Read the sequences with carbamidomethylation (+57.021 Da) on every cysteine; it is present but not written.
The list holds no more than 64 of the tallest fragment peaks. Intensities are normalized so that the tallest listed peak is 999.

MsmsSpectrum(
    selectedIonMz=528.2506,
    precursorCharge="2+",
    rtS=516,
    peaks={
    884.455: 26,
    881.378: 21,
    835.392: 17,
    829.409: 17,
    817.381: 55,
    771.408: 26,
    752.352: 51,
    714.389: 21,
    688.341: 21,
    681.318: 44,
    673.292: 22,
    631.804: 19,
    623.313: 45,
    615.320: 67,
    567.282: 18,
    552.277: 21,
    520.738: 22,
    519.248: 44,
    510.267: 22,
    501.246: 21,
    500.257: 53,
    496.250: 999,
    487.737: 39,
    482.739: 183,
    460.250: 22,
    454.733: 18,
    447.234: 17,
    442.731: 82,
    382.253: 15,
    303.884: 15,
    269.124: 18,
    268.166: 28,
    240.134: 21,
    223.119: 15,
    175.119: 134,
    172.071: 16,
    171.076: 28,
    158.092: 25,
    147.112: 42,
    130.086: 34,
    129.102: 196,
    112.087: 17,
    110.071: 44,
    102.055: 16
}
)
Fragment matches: 175.119 -> y(1) +R, 460.250 -> y(4) +GVE, 623.313 -> y(5) +Y, 454.733 -> y(7)²⁺ +RE, 881.378 -> b(7), 158.092 -> y(1)-NH3, 688.341 -> b(6)-CH4SO, 817.381 -> b(7)-CH4SO, 496.250 -> p-CH4SO²⁺, 519.248 -> p-H2O²⁺, 102.055 -> Imm-E, 112.087 -> Imm-R-NH3
Sequence: M(+15.99)REYGVER
Conf.: good
Modified residues: oxidation on M1
Mass error: +0.1 ppm
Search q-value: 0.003
From protein: Evolutionarily conserved signaling intermediate in Toll pathway, mitochondrial (ECSIT, Q9BQ95)
Protein's organism: Homo sapiens
Precursor neutral mass: 1054.487 Da
Order not shown by the fragments: R2-E3, G5-E7

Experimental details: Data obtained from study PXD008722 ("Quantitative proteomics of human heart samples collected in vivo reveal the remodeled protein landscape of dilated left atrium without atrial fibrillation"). The sample was sourced from Homo sapiens. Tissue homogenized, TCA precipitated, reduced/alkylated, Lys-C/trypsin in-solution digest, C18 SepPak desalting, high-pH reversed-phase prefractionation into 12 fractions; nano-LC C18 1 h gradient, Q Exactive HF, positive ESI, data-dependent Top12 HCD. Experimental condition: material: right atrium biopsy; clinical group: mitral valve regurgitation; fraction: 8. Cleavage enzyme: trypsin. Note that fragmentation was by HCD.